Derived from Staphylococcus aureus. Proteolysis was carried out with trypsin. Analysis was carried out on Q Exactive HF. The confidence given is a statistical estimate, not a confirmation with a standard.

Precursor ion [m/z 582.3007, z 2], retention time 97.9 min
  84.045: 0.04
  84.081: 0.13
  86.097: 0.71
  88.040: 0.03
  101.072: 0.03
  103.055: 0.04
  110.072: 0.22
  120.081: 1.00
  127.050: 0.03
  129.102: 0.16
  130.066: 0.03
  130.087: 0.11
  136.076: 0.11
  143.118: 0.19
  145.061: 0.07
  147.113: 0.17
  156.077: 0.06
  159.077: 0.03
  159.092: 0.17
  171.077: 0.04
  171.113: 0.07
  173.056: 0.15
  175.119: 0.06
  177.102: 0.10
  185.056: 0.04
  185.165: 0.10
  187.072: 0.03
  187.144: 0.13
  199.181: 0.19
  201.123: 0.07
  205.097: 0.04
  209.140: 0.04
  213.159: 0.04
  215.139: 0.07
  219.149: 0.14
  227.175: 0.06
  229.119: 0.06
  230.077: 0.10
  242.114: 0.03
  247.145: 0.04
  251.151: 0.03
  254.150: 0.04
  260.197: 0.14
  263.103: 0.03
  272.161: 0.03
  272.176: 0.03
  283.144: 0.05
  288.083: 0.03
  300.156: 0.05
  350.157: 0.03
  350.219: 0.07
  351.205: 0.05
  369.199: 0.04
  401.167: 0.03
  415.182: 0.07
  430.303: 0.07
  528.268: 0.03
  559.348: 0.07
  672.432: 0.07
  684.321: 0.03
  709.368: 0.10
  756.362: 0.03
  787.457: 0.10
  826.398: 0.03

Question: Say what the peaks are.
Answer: 84.045: imm. E-18, 84.081: imm. K-17, 86.097: imm. L/I, 88.040: a1, 120.081: imm. F, 129.102: y1-18, 130.087: y1-17, 145.061: a2, 147.113: y1, 159.077: int(EG-28), 173.056: b2, 177.102: int(GF-28), 187.072: int(EG), 199.181: int(IL-28), 201.123: int(DL-28), 205.097: int(GF), 227.175: int(IL), 229.119: int(DL), 230.077: b3, 260.197: y2, 263.103: int(FD), 300.156: int(LEG), 415.182: int(DLEG), 430.303: y4, 559.348: y5, 672.432: y6, 787.457: y7

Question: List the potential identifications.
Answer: DGGFDLEGILK (high)
Probably mixed in: GITITSAATTAAWEGHR/3 at m/z 581.63, with 171.113: b2, 175.119: y1, 272.161: b3, 369.199: y3, 684.321: y5, 826.398: y7